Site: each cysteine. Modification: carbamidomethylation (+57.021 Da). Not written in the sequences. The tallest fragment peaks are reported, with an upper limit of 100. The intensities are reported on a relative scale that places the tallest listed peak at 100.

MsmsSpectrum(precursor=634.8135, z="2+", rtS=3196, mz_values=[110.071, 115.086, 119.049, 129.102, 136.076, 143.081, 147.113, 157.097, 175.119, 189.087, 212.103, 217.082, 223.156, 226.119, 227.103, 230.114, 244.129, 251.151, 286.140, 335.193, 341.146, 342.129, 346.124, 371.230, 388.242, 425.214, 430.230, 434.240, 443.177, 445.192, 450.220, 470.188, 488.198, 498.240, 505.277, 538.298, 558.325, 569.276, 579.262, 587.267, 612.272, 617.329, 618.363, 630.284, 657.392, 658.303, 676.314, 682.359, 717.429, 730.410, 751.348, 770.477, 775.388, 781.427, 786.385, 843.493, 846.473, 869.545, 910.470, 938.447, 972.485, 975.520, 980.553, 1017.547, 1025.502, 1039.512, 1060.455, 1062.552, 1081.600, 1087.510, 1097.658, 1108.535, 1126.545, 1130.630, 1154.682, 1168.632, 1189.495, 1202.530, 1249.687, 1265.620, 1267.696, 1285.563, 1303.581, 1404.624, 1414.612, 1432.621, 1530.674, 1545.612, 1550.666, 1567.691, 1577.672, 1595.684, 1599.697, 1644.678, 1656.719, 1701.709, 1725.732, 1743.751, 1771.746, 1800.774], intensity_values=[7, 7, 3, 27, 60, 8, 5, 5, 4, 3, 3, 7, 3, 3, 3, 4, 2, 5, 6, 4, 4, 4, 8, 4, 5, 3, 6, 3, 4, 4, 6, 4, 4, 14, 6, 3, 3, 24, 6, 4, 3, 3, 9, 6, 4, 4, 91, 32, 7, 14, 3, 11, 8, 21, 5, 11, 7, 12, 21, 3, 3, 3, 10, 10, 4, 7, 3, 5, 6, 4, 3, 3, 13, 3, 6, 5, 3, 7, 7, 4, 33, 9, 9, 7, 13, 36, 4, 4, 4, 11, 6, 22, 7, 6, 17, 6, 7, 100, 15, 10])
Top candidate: AASEEVIAGM[Oxidation]FK 99%
Chemical formula: C55H89N13O19S
Precursor error: +0.5 ppm
Backbone bonds with an ion: 8 of 11
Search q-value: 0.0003
Precursor neutral mass: 1267.612 Da
Order not fixed by the main ion series: G9-F11
Peaks accounted for: y1 147.113, y4 498.240, y5 569.276, y6 682.359, y7 781.427, y8 910.470, y9 1039.512, y10 1126.545, b2 143.081, b3 230.114, b5 488.198, b6 587.267, y1-H2O 129.102, y4-CH4SO 434.240, y5-CH4SO 505.277, y6-CH4SO 618.363, y7-CH4SO 717.429, y8-CH4SO 846.473, y9-CH4SO 975.520, y10-CH4SO 1062.552, y10-H2O 1108.535, b3-H2O 212.103, b4-H2O 341.146, b5-H2O 470.188, a2 115.086
Probably co-isolated: IGDIVLVKPGEK, 2+, precursor 634.38. Ions: b3 286.140, y4 430.230, y5 558.325, y6 657.392, y7 770.477, y8 869.545, y10 1097.658, y11 1154.682

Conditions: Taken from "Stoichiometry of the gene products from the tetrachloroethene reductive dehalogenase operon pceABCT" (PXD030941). Enzyme: trypsin. Instrument for these spectra: Orbitrap Exploris 480.